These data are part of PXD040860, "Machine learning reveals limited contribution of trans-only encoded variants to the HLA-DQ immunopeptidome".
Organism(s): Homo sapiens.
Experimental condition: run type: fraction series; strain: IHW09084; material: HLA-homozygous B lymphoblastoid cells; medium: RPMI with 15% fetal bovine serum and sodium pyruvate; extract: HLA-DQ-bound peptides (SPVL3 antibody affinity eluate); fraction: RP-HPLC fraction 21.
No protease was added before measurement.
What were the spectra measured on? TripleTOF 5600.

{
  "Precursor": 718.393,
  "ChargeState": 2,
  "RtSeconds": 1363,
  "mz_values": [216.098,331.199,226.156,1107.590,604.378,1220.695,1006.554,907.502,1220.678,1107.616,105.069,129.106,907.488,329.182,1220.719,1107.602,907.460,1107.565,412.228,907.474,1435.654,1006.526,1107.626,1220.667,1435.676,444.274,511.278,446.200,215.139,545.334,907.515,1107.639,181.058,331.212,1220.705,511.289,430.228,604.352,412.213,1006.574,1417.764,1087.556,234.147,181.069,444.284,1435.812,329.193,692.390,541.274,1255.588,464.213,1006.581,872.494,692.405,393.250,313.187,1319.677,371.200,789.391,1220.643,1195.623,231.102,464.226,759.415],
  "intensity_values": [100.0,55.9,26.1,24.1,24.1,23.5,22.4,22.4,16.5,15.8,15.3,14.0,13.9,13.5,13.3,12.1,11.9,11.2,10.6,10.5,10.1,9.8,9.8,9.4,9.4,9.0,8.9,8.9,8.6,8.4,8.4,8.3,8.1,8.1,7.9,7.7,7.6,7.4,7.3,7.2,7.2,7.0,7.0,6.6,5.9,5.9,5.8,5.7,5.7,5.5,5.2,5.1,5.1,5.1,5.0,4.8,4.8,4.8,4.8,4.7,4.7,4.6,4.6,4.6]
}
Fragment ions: 216.098 (b_2), 234.147 (y_2), 313.187 (y_3-H2O), 329.182 (b_3), 331.199 (y_3), 412.213 (b_4-H2O), 430.228 (b_4), 444.284 (y_4), 464.213 (int(SQFT)), 511.289 (b_5-H2O), 545.334 (y_5), 692.405 (y_6), 907.488 (y_8), 1006.554 (y_9), 1107.602 (y_10), 1220.695 (y_11)
Putative peptide: SQLTVSQFTLPKS (confidence 99%)
PTMs: none; Explained intensity: 40%; Bond coverage: 9 of 12; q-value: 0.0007; Source protein: Apolipoprotein B-100 (APOB, P04114); Order not shown by the fragments: S1-Q2, S6-Q7, K12-S13